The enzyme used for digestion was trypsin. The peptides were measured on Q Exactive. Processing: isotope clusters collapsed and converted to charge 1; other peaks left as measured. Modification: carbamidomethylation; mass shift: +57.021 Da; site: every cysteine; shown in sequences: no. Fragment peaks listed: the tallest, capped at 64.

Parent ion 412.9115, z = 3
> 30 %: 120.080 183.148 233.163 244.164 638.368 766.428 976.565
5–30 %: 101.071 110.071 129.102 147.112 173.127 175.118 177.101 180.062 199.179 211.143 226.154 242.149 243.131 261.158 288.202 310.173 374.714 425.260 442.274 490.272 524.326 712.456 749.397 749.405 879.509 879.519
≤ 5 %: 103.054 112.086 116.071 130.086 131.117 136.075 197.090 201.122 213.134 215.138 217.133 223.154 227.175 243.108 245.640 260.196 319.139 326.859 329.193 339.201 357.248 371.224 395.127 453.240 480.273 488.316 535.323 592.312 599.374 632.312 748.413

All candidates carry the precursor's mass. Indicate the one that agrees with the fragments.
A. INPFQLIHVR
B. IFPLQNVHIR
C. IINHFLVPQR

B fits best.

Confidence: 0.99
Fragment ions: {"immonium Q": 101.07, "immonium H": 110.07, "immonium R-NH3": 112.09, "immonium F": 120.08, "y1": 175.12, "internal-PL-CO": 183.15, "internal-PL": 211.14, "y3(2+)": 213.13, "a2": 233.16, "internal-LQ": 242.15, "internal-QN": 243.11, "b2": 261.16, "y2": 288.20, "internal-PLQ": 339.20, "y3": 425.26, "internal-PLQN": 453.24, "y8-NH3(2+)": 480.27, "y4": 524.33, "y5": 638.37, "y6-NH3": 749.41, "y6": 766.43, "y7": 879.52, "y8": 976.57}